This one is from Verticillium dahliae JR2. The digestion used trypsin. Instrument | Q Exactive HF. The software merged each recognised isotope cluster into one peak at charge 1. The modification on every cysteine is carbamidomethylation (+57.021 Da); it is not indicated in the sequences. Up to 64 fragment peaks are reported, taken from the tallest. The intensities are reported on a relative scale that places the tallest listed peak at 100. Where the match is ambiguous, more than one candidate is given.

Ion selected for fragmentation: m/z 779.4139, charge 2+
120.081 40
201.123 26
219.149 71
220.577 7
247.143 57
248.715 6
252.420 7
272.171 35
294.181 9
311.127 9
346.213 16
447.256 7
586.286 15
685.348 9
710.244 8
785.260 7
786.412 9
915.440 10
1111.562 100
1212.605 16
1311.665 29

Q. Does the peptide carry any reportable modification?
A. The answer is no.

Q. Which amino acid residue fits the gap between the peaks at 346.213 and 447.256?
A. The two peaks differ by 101.043; this matches threonine (T), residue mass 101.048.

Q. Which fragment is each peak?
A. immonium F at 120.081, internal-VT at 201.123, a2 at 219.149, b2 at 247.143, y2 at 294.181, b3 at 346.213, b4 at 447.256, y4 at 586.286, y5 at 685.348, y6 at 786.412, y7 at 915.440, y9 at 1111.562, y10 at 1212.605, y11 at 1311.665

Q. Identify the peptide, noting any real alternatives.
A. FVVTPVETVYEFK, probability 0.99

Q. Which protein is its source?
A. inositol-3-phosphate synthase (BJF96_g7041, A0AA45AJT6), residues 67 to 79 (not unique: other genes encoding it, 1).

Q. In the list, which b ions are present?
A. b2, b3 and b4.